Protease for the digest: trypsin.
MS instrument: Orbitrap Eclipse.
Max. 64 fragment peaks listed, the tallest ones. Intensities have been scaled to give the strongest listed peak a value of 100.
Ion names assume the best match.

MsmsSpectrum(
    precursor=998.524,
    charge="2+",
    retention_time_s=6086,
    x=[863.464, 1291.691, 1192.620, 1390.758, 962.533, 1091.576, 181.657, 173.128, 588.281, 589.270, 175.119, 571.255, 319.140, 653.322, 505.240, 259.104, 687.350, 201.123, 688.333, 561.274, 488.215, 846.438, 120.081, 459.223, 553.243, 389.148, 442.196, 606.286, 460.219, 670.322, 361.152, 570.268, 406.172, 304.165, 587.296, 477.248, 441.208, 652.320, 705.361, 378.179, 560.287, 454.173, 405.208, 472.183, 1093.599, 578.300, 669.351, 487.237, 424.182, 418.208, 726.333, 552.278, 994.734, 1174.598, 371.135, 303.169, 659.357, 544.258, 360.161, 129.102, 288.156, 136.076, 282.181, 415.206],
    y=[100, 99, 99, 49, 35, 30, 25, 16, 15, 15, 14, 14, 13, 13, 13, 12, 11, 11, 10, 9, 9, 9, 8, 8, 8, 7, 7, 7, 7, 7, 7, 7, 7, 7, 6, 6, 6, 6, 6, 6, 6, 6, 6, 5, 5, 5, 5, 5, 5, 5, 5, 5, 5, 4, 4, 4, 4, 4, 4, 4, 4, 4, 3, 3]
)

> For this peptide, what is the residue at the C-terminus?
Arginine [R].

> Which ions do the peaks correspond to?
175.119 y(1), 304.165 y(2), 405.208 y(3), 552.278 y(4), 653.322 y(5), 863.464 y(7), 962.533 y(8), 1091.576 y(9), 1192.620 y(10), 1291.691 y(11), 1390.758 y(12), 201.123 b(2), 288.156 b(3), 459.223 b(5), 606.286 b(6), 705.361 b(7), 846.438 y(7)-17, 441.208 b(5)-18, 442.196 b(5)-17, 588.281 b(6)-18, 687.350 b(7)-18, 688.333 b(7)-17, 173.128 a(2), 259.104 int. SNG, 319.140 int. NGF, 406.172 int. SNGF, 418.208 int. NGFV, 120.081 Imm-F

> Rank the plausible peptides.
1) TVSNGFVVTEVPITFTER, probability 0.99

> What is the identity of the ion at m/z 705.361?
The peak at m/z 705.361 comes from b(7), that is, the first 7 residues (TVSNGFV), charge 1+.

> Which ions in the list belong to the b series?
b2, b3, b5, b6 and b7.

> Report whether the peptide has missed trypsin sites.
None.

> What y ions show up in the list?
y1, y2, y3, y4, y5, y7, y8, y9, y10, y11 and y12.